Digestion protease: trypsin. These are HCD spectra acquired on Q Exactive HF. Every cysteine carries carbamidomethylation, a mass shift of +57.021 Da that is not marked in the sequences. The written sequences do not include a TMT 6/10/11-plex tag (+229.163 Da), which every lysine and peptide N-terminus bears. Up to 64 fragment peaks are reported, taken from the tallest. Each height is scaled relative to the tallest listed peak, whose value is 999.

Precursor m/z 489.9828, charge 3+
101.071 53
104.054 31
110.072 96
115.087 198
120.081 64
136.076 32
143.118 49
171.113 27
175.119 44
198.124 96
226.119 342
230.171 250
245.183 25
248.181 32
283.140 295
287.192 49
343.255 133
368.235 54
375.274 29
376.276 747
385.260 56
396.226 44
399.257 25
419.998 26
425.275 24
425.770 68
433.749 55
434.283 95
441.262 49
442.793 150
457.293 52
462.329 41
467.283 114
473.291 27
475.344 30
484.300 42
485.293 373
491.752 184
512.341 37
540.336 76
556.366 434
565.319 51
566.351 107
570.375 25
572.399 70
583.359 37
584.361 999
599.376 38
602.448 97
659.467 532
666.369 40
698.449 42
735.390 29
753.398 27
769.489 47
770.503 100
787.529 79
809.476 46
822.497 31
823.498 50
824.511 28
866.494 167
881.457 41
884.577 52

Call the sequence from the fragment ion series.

Precursor record: m/z 489.9828 | charge 3+ | neutral mass 1466.927 Da.

y ions read from the C-terminal end; the starting point is water plus a proton (19.018):
y1 376.276: +357.258 = K(+229.16)
y3 602.448: +226.172 = a mass that would fit L/I + L/I
y4 659.467: +57.019 = G
y5 787.529: +128.062 = Q
y6 884.577: +97.048 = P
Remainder from the last y ion to MH+: 583.36 = unidentified residues

In the b series, reading runs from the N-terminus and begins at a proton (1.007):
b1 287.192: +286.185 = G with the terminal +229.16
b3 485.293: +198.101 = a gap that could be P + T
b4 584.361: +99.068 = V
b6 809.476: +225.115 = a gap that could be P + Q
b7 866.494: +57.018 = G
The whole peptide (MH+ - H2O) lies 583.43 above the last b ion, matching unidentified residues

Putting the steps together: G[198.101 Da]VPQG[226.172 Da]K. This is not a full sequence.

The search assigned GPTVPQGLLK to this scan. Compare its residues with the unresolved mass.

PT weighs 198.100, for the gap of 198.101.
LL weighs 226.168, for the gap of 226.172.
Total: 1466.923 Da calculated, 1466.927 Da from the precursor.

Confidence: 0.99
Labelled peaks: 101.07 -> imm. Q; 143.12 -> internal GL-28; 171.11 -> internal GL; 198.12 -> internal PQ-28; 226.12 -> internal PQ; 230.17 -> cleaved tag; 245.18 -> y2^2+; 283.14 -> internal PQG; 287.19 -> b1; 376.28 -> y1; 396.23 -> internal PQGL; 434.28 -> y6-17^2+; 442.79 -> y6^2+; 467.28 -> b3-18; 485.29 -> b3; 556.37 -> a4; 566.35 -> b4-18; 584.36 -> b4; 602.45 -> y3; 659.47 -> y4; 770.50 -> y5-17; 787.53 -> y5; 809.48 -> b6; 866.49 -> b7; 884.58 -> y6